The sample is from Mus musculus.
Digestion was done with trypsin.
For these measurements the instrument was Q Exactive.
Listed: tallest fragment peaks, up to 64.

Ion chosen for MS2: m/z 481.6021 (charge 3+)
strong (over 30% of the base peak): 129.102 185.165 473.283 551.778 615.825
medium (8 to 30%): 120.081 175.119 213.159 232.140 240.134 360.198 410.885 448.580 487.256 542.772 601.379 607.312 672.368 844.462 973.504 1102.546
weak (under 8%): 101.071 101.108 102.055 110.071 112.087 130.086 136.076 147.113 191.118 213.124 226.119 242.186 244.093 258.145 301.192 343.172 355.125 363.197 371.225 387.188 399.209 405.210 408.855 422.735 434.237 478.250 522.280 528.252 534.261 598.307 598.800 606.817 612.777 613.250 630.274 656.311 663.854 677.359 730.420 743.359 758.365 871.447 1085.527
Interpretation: VLKEENEKLQGR 99%
Mods: none
Chemical formula: C61H107N19O21
Monoisotopic mass: 1441.7889 Da
Precursor error: -3.1 ppm
Cleavages seen: 11 of 11
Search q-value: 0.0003
Protein's organism: Mus musculus
Order not fixed by the main ion series: none
Matched peaks: 101.071 imm Q, 101.108 imm K, 102.055 imm E, 112.087 imm R-NH3, 175.119 y1+, 185.165 a2+, 213.159 b2+, 232.140 y2+, 240.134 internal KE-H2O, 242.186 internal LK, 244.093 internal EN, 258.145 internal KE, 301.192 y5++, 343.172 y3-NH3+, 360.198 y3+, 387.188 internal KEE, 410.885 y10+++, 422.735 y7++, 448.580 y11+++, 473.283 y4+, 478.250 y8-H2O++, 487.256 y8++, 542.772 y9-H2O++, 551.778 y9++, 601.379 y5+, 606.817 y10-H2O++, 607.312 y10-NH3++, 615.825 y10++, 663.854 y11-NH3++, 672.368 y11++, 730.420 y6+, 844.462 y7+, 973.504 y8+, 1085.527 y9-NH3+, 1102.546 y9+